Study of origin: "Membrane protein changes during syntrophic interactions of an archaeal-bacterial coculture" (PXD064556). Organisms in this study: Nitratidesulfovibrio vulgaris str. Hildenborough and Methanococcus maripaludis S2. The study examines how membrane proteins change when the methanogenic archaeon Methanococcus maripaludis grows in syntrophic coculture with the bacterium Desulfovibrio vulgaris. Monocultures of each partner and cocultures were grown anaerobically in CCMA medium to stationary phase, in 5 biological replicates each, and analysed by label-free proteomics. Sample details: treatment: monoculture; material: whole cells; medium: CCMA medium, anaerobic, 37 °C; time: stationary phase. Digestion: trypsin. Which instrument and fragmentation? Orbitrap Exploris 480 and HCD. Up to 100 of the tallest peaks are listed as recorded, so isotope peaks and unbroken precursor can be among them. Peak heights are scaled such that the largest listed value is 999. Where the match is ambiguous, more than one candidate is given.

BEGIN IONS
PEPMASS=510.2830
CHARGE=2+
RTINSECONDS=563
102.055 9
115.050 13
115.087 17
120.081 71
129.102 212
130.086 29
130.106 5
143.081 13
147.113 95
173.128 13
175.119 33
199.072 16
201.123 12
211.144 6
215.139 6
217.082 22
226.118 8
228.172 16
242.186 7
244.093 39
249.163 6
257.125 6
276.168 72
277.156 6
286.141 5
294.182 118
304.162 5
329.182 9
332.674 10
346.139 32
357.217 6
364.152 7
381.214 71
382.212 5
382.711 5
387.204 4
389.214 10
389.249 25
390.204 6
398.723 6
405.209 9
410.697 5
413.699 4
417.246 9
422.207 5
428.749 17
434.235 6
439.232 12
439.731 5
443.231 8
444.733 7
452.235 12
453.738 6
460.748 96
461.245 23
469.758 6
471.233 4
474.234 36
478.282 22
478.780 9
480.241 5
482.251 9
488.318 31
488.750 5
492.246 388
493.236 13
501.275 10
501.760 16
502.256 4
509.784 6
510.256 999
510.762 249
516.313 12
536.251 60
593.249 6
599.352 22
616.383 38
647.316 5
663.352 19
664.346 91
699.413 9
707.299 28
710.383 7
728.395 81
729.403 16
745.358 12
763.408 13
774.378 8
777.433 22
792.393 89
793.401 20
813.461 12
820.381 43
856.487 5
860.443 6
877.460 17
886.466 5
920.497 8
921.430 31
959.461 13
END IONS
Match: VKEM(+15.99)VLER (probable, 90%)
Mods: oxidation on M4 | Calculated mass: 1018.5481 Da | Error: +3.3 ppm | Intensity explained: 14% | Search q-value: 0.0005 | Protein match: Exosome subunit (MMP0300, Q6M0H1) | Protein's organism: Methanococcus maripaludis | Neutral mass: 1018.551 Da | Residues whose order the peaks leave open: none
Interpreted peaks:
- E immonium, 102.06
- y1, 175.12
- b2-NH3, 211.14
- b2, 228.17
- y2, 304.16
- b3, 357.22
- y3, 417.25
- y7-CH4SO++, 428.75
- y7-NH3++, 452.24
- y7++, 460.75
- p-CH4SO++, 478.28
- p-CH4SO++ M+1, 478.78
- p-H2O++, 501.28
- y4, 516.31
- y5-CH4SO, 599.35
- y5, 663.35
- y6-CH4SO, 728.40
- y6-CH4SO M+1, 729.40
- y6-H2O, 774.38
- y6, 792.39
- y6 M+1, 793.40
- y7-CH4SO, 856.49
- y7, 920.50
Looks chimeric with: GGEIKMETR (2+), giving b2 115.05, b3 244.09, y2 276.17, y3 405.21, y4 536.25, y5 664.35, b7 745.36, y6 777.43